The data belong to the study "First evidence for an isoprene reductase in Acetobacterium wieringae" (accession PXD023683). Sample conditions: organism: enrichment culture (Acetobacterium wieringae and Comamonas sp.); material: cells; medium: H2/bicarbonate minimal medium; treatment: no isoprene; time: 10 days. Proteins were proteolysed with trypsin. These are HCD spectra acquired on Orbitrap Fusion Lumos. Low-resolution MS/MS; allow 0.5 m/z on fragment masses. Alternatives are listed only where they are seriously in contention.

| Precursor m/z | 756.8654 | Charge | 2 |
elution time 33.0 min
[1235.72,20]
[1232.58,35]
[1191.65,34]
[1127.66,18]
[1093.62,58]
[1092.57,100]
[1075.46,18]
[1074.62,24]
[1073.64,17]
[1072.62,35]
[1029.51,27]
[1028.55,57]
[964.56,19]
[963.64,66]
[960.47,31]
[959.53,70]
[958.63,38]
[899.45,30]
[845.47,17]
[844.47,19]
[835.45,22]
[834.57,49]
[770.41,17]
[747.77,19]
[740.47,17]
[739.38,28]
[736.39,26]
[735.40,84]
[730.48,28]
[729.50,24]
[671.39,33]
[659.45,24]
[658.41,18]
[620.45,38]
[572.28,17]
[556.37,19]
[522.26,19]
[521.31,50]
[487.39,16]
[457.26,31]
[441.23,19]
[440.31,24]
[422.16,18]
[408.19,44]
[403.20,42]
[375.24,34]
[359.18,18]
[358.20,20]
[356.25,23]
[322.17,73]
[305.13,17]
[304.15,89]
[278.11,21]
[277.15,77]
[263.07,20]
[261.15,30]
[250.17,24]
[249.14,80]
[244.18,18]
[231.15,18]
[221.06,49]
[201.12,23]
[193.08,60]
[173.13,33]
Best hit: GYTVEEVDVLM[Oxidation]NK (99%)
Monoisotopic mass: 1511.7178 Da | Precursor error: -1.0 ppm | Share of listed intensity explained: 46% | Backbone bonds with an ion: 10 of 12
Ion assignments:
[1235.72,20] n/a
[1232.58,35] n/a
[1191.65,34] y10
[1127.66,18] n/a
[1093.62,58] y9 M+1
[1092.57,100] y9
[1075.46,18] y9-H2O M+1
[1074.62,24] y9-H2O
[1073.64,17] n/a
[1072.62,35] n/a
[1029.51,27] n/a
[1028.55,57] n/a
[964.56,19] y8 M+1
[963.64,66] y8
[960.47,31] n/a
[959.53,70] n/a
[958.63,38] n/a
[899.45,30] n/a
[845.47,17] n/a
[844.47,19] n/a
[835.45,22] y7 M+1
[834.57,49] y7
[770.41,17] n/a
[747.77,19] precursor-H2O 2+
[740.47,17] n/a
[739.38,28] n/a
[736.39,26] y6 M+1
[735.40,84] y6
[730.48,28] n/a
[729.50,24] n/a
[671.39,33] n/a
[659.45,24] n/a
[658.41,18] n/a
[620.45,38] y5
[572.28,17] n/a
[556.37,19] n/a
[522.26,19] n/a
[521.31,50] y4
[487.39,16] n/a
[457.26,31] n/a
[441.23,19] n/a
[440.31,24] n/a
[422.16,18] n/a
[408.19,44] y3
[403.20,42] b4-H2O
[375.24,34] n/a
[359.18,18] n/a
[358.20,20] n/a
[356.25,23] n/a
[322.17,73] b3
[305.13,17] n/a
[304.15,89] b3-H2O
[278.11,21] n/a
[277.15,77] n/a
[263.07,20] n/a
[261.15,30] y2
[250.17,24] n/a
[249.14,80] n/a
[244.18,18] y2-NH3
[231.15,18] n/a
[221.06,49] b2
[201.12,23] n/a
[193.08,60] a2
[173.13,33] n/a